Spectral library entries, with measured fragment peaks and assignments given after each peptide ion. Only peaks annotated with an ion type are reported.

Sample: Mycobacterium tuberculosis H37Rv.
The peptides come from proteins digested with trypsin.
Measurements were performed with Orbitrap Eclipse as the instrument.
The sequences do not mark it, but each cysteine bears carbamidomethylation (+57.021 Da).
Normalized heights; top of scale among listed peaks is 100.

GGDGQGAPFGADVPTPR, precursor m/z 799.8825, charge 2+
120.081 38 immonium F
175.119 8 y1
226.118 5 internal GAP
230.078 4 b3
243.109 5 internal GQG
244.092 5 internal GAD
272.169 5 y2
287.098 6 b4
470.274 15 y4
525.203 9 b7-H2O
526.190 6 b7-NH3
569.342 31 y5
684.372 5 y6
812.428 10 y8
959.489 6 y9
1056.547 100 y10
1127.580 8 y11
1184.606 23 y12
Reliability: 0.99

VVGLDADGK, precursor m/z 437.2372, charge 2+
129.102 20 y1-H2O
147.112 7 y1
171.149 98 a2
186.123 10 y2-H2O
187.108 7 y2-NH3
199.144 15 b2
204.134 43 y2
256.165 7 b3
302.097 7 internal DAD
319.161 29 y3
390.199 26 y4
505.227 25 y5
618.307 9 y6
675.330 100 y7
774.398 23 y8
Reliability: 0.99